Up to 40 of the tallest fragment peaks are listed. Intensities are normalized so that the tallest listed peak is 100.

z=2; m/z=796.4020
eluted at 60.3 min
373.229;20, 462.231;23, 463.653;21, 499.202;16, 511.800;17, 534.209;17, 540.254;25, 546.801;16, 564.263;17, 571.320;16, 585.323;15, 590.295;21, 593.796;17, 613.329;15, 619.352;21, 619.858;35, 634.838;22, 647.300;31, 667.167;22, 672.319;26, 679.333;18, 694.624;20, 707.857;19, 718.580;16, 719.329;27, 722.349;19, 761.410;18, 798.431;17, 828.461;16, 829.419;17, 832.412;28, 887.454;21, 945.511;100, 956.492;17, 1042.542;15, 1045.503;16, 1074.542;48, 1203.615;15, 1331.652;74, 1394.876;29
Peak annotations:
* 462.23 = y4
* 590.30 = y5 +Q
* 719.33 = y6 +E
* 832.41 = y7 +L
* 945.51 = y8 +L
* 1074.54 = y9 +E
* 1331.65 = y11 +EQ
* 647.30 = b5
Ranking:
1. IFEQELLEQESAR (0.99)
Chemical formula: C69H110N18O25
Theoretical neutral mass: 1590.7890 Da
Mass error: +0.3 ppm
Bonds covered: 7 of 12
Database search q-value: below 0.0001
Observed mass: 1590.789 Da
Order taken from the database: I1-F2, E3-Q4, E10-R13

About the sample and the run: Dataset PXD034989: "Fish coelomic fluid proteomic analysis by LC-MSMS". Protease for the digest: trypsin. Measured on timsTOF Pro.